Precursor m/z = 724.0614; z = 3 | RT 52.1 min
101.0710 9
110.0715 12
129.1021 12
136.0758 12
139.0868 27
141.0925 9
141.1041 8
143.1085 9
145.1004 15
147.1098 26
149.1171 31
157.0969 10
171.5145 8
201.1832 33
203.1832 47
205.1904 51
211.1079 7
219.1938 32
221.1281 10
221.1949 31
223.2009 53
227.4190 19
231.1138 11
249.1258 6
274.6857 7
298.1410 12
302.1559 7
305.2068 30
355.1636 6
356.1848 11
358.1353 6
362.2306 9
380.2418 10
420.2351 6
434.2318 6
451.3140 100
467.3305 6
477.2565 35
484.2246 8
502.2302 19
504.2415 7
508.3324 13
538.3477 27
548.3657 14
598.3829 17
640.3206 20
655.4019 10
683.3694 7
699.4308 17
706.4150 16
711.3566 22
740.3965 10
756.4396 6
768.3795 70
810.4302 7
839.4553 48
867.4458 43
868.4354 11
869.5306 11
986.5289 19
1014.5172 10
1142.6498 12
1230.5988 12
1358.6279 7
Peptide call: [+304.2054]-D[+57.0215]YAGVFTDAGLTFK[+304.2054] [moderate]
Measured neutral mass: 2169.162 Da
Assigned peaks: y1 = 451.3140; y2 = 598.3829; y3 = 699.4308; y5 = 869.5306; b1 = 477.2565; b2 = 640.3206; b3 = 711.3566; b4 = 768.3795; b5 = 867.4458; b6 = 1014.5172; b8 = 1230.5988; b10 = 1358.6279; a3 = 683.3694; a5 = 839.4553; immonium Y = 136.0758

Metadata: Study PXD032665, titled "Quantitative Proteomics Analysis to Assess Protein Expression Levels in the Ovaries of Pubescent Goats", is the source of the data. Sample species: Capra hircus. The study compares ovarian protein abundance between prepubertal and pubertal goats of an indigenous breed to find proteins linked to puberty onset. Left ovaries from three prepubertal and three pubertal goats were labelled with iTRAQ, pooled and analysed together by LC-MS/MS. Sample conditions: strain: Anhui white goat; material: ovary; itraq mix: prepubertal and pubertal ovaries. The protein sample was treated with trypsin for digestion. Measured on Q Exactive HF.